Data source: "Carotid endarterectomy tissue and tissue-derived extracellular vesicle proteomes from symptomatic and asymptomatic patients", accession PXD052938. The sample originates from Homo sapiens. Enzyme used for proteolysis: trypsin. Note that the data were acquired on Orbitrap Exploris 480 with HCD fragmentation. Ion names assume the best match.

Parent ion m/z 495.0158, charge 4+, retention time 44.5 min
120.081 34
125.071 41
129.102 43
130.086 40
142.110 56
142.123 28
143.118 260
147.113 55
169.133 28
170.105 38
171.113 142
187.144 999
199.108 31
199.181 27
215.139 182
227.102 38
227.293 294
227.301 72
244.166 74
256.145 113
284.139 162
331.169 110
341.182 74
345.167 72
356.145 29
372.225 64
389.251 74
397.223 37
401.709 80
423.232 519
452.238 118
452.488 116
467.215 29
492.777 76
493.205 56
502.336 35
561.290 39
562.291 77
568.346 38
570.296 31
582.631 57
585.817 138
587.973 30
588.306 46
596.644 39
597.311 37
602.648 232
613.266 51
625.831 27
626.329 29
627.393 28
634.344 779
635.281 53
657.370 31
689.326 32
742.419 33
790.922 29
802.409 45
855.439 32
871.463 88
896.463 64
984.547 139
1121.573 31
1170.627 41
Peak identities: none made
Candidate peptides: unidentified